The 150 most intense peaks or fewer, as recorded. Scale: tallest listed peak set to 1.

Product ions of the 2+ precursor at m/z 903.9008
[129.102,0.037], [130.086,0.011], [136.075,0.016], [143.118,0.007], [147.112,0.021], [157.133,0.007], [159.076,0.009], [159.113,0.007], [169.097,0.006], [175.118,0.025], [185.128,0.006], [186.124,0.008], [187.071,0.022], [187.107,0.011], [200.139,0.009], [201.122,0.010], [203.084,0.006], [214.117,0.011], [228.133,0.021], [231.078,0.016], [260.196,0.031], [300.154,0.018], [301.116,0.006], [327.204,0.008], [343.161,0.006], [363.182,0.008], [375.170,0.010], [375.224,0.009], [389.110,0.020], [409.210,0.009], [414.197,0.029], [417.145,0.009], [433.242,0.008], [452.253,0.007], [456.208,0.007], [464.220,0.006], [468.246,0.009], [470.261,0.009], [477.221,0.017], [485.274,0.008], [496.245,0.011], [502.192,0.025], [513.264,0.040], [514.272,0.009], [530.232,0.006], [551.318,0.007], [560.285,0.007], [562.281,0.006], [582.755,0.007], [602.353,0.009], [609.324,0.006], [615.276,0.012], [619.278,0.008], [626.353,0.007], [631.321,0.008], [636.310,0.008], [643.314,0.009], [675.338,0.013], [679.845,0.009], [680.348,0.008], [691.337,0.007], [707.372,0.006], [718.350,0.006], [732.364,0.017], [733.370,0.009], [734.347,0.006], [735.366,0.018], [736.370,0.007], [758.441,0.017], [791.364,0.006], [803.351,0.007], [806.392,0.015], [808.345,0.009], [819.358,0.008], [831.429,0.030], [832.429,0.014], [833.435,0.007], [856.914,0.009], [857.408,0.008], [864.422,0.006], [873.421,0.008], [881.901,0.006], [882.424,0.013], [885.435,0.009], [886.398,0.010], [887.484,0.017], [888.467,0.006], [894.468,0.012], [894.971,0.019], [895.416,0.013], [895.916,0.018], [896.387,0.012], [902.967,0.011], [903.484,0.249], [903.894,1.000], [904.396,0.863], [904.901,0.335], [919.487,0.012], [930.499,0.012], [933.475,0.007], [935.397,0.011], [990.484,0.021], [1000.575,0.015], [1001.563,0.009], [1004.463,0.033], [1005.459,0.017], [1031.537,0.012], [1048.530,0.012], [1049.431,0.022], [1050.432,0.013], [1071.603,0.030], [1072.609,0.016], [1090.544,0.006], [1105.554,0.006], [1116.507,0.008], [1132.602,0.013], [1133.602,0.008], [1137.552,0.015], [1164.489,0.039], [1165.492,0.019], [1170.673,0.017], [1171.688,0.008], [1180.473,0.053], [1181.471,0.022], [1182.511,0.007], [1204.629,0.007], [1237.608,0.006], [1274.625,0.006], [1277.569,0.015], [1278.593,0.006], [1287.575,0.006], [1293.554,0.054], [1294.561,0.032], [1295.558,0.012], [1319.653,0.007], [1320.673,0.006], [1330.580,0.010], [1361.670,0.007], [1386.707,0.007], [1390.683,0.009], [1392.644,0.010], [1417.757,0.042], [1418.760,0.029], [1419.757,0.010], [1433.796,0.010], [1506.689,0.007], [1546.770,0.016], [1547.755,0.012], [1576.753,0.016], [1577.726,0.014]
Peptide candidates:
#1 M[Oxidation]T[Dehydrated]GELIC[Carbamidomethyl]PVAMENGMR - 60%
#2 M[Oxidation]TGE[Dehydrated]LIC[Carbamidomethyl]PVAMENGMR - 30%
Assignments under the best match:
ion	m/z
y(1)	175.118
a(2)	203.084
b(2)	231.078
y(3)	363.182
b(4)	417.145
y(4)	477.221
b(5)	530.232
y(10)++	582.755
b(6)	643.314
b(7)	803.351
y(7)	808.345
y(9)	1004.463
y(9) isotope	1005.459
y(10)	1164.489
y(10) isotope	1165.492
y(11)	1277.569
b(12)	1330.580
y(12)	1390.683
y(14)	1576.753

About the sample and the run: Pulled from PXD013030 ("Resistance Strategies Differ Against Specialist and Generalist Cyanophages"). Conditions of this sample: organism: Synechococcus; treatment: cyanophage infection. Digestion: trypsin. These are HCD spectra acquired on Q Exactive.